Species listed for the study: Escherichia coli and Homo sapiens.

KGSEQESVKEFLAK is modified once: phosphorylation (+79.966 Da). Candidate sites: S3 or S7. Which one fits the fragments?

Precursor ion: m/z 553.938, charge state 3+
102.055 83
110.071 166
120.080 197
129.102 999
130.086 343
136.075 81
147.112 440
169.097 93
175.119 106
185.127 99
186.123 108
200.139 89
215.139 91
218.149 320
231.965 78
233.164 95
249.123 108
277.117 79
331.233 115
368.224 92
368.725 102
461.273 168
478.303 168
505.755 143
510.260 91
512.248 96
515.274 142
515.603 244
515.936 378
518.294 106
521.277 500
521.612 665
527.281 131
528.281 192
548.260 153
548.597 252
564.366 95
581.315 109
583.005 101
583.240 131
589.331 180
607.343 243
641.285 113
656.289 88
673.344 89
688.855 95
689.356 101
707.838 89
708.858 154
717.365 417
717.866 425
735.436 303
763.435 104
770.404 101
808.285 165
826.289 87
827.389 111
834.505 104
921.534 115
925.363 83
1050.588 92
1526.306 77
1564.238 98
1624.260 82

S3, not S7, is consistent with y8 at 921.534 and y9 at 1050.588. The modified site is S3, giving KGS[+79.9663]EQESVKEFLAK.

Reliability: confident, 99%
Interpreted peaks: immonium E at 102.055 | immonium F at 120.080 | y1-H2O at 129.102 | y1-NH3 at 130.086 | y1 at 147.112 | b2-NH3 at 169.097 | internal LA at 185.127 | b2 at 186.123 | y2-H2O at 200.139 | y2 at 218.149 | internal EF-CO at 249.123 | internal EF at 277.117 | y3 at 331.233 | y6(2+) at 368.224 | y8(2+) at 461.273 | y4 at 478.303 | b5-H3PO4 at 512.248 | internal KEFL at 518.294 | p-H3PO4(3+) at 521.277 | p-H3PO4(3+)+i at 521.612 | p-NH3(3+) at 548.260 | p-NH3(3+)+i at 548.597 | y10-NH3(2+) at 581.315 | b10-NH3(2+) at 583.240 | y5-H2O at 589.331 | y5 at 607.343 | b6-H3PO4 at 641.285 | b11-H2O(2+) at 656.289 | y12-H3PO4(2+) at 688.855 | y12-H3PO4(2+)+i at 689.356 | y13-H3PO4(2+) at 717.365 | y13-H3PO4(2+)+i at 717.866 | y6 at 735.436 | b7-H2O at 808.285 | b7 at 826.289 | b8-H3PO4 at 827.389 | y7 at 834.505 | y8 at 921.534 | b8 at 925.363 | y9 at 1050.588